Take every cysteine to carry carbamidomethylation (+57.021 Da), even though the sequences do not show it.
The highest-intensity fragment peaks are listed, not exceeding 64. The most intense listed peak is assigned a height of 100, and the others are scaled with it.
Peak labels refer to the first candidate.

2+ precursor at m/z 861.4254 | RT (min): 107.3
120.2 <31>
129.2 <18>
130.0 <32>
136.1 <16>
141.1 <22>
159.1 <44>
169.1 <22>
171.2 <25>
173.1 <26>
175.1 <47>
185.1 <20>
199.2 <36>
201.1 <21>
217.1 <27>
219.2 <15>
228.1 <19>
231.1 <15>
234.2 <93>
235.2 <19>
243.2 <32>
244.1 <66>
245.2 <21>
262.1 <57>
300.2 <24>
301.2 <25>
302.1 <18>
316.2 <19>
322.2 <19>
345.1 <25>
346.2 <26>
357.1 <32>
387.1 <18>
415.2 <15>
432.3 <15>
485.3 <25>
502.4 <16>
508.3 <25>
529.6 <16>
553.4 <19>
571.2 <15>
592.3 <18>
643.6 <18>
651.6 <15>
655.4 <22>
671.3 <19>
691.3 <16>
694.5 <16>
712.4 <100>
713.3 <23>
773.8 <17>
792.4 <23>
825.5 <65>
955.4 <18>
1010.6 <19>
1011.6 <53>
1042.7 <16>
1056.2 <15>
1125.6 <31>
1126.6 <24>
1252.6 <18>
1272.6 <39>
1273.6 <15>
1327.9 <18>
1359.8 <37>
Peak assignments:
immonium F: 120.2
immonium W: 159.1
y1: 175.1
a2: 234.2
b2-H2O: 244.1
b2: 262.1
y2: 322.2
b3-H2O: 345.1
b3-NH3: 346.2
b4-H2O: 432.3
y4: 508.3
y5: 655.4
y6: 712.4
y6 13C: 713.3
y7: 825.5
b8: 1010.6
y8: 1011.6
y9: 1125.6
y9 13C: 1126.6
y10: 1272.6
y10 13C: 1273.6
y11: 1359.8
Likeliest peptide: NFTSFNWIGFSVFR 0.99
Modified residues: none | Molecular formula: C84H112N20O20 | Explained intensity: 51% | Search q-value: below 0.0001 | Neutral mass: 1720.836 Da | Order taken from the database: N1-F2, S11-V12

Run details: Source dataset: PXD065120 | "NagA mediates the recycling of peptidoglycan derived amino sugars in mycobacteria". Source species: Mycolicibacterium smegmatis. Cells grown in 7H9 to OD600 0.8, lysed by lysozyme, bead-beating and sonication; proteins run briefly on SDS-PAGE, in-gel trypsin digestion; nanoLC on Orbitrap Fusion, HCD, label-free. Protease: trypsin. Recorded on Orbitrap Fusion. Fragment tolerance: 0.5 m/z.